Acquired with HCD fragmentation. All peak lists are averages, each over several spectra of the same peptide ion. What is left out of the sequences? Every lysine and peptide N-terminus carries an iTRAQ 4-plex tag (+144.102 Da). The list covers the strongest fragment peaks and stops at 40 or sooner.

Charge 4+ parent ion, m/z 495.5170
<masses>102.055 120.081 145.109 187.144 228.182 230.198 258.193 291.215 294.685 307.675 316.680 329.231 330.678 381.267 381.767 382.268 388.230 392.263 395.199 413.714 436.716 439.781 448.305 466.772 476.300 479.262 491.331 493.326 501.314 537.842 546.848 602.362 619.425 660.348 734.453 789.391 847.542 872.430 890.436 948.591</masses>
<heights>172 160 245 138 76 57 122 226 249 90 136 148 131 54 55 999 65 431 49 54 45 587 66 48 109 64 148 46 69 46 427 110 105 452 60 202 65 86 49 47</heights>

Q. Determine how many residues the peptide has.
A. A total of 13 residues.

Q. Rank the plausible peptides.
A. LAFS[Phospho]DETLDKVTK
Est. probability: 98%

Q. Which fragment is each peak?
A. 382.268 (y4(2+)); 439.781 (y5(2+)); 660.348 (b5-H3PO4); 392.263 (y2); 546.848 (y7(2+)); 145.109 (whole tag); 291.215 (y1); 789.391 (b6-H3PO4); 102.055 (immonium E); 120.081 (immonium F); 329.231 (b2); 491.331 (y3); 258.193 (b1); 602.362 (y8-H2O(2+)); 476.300 (b3); 501.314 (internal LDK); 448.305 (a3); 388.230 (internal DK); 230.198 (a1); 890.436 (b7-H3PO4); 537.842 (y7-H2O(2+))

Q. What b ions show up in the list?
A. b1, b2 and b3.

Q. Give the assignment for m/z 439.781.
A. m/z 439.781, ion y5(2+), the last 5 residues (DKVTK), charge 2+.

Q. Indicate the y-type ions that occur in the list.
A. y1, y2, y3, y4, y5 and y7.

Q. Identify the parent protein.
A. Spondin-1 (Spon1, Q8VCC9), residues 27 to 39.